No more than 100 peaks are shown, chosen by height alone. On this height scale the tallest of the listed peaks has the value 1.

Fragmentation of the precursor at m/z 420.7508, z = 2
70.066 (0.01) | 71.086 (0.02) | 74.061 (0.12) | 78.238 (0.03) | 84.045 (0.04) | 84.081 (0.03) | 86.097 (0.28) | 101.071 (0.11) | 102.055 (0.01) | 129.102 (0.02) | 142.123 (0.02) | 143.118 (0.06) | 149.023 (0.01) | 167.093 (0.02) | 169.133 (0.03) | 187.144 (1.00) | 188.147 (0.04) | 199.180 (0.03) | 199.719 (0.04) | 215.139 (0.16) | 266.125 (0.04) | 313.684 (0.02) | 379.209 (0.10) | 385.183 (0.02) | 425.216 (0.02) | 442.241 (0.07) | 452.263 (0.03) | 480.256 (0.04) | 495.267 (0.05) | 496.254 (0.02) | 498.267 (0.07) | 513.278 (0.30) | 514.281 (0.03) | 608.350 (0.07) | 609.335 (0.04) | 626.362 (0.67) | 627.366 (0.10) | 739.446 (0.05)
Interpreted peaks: 74.06 a1, 84.08 immonium K-NH3, 86.10 immonium L/I, 129.10 y1-H2O, 187.14 a2, 188.15 a2 iso1, 215.14 b2, 266.13 internal-AH(+57.02), 313.68 y5++, 379.21 internal-IAH(+57.02), 425.22 y3-NH3, 442.24 y3, 480.26 internal-IAH(+57.02)T, 495.27 y4-H2O, 496.25 y4-NH3, 513.28 y4, 514.28 y4 iso1, 608.35 y5-H2O, 609.34 y5-NH3, 626.36 y5, 627.37 y5 iso1, 739.45 y6
Candidates, best first:
  TLIAH(+57.02)TK (75%)
Neutral mass: 839.487 Da

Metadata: The sample was obtained from Rattus norvegicus. Conditions of this sample: method: nanoLC-MS/MS, data-dependent acquisition, label-free. Digestion was done with trypsin.